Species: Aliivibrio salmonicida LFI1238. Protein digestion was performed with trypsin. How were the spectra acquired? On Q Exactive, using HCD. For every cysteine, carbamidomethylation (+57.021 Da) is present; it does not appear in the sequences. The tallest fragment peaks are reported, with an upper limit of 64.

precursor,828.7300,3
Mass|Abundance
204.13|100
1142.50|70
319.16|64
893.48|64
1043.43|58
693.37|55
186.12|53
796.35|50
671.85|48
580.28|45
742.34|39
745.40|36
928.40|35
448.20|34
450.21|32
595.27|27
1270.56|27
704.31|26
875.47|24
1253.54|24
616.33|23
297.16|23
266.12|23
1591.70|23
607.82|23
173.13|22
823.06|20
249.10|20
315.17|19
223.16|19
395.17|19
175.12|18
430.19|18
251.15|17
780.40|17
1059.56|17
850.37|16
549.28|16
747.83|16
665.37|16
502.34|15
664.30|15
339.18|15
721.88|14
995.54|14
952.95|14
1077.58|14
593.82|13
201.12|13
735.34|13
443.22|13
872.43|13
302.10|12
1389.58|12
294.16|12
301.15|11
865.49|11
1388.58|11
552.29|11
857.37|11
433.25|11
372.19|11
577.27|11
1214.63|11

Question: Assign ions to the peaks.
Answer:
y2: 204.13
y10: 1142.50
y3: 319.16
b8: 893.48
y9: 1043.43
b6: 693.37
b2: 186.12
y14++: 796.35
b12++: 671.85
b5: 580.28
y6: 742.34
y8: 928.40
y4: 448.20
PSHQ internal: 450.21
y5: 595.27
y11: 1270.56
y12++: 704.31
b8-H2O: 875.47
y11-NH3: 1253.54
b3-H2O: 297.16
QH internal: 266.12
y14: 1591.70
b11++: 607.82
IS-CO internal: 173.13
precursor-NH3+++: 823.06
b3: 315.17
HI-CO internal: 223.16
EQH internal: 395.17
y4-H2O: 430.19
HI internal: 251.15
b7: 780.40
b10-H2O: 1059.56
PSHQV internal: 549.28
y13++: 747.83
a6: 665.37
PSHQVD internal: 664.30
y17++: 952.95
IS internal: 201.12
b4: 443.22
DAD internal: 302.10
y3-H2O: 301.15
a8: 865.49
a5: 552.29
y7: 857.37
b11: 1214.63

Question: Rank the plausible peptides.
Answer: GKEQHISIPSHQVDADFFEDGK
Match confidence: secure, 99%